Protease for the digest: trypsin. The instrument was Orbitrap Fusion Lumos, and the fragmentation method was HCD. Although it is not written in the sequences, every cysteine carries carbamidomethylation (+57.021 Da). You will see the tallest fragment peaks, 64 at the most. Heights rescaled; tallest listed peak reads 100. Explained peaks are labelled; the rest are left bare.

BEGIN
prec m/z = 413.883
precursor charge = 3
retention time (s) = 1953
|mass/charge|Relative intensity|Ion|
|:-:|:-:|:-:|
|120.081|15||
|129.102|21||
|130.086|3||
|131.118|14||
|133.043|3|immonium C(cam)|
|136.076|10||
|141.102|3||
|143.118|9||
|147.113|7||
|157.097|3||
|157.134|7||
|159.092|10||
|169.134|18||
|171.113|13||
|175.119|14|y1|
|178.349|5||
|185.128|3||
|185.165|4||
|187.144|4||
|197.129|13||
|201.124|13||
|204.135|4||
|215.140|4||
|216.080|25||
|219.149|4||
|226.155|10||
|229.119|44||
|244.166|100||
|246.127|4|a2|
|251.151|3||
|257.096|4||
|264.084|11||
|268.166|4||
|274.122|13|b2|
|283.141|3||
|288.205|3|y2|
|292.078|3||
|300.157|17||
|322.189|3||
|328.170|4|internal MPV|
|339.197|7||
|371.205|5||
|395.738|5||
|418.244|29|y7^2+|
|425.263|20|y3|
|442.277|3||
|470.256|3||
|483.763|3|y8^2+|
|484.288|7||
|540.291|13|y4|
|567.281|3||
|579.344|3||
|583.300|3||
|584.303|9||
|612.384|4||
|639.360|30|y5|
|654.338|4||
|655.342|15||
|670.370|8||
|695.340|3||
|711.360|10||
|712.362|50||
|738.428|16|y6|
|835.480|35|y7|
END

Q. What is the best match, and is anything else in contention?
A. LCMPVVDHIR
ID confidence: high, 99%

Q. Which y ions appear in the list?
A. y1, y2, y3, y4, y5, y6, y7 and y8.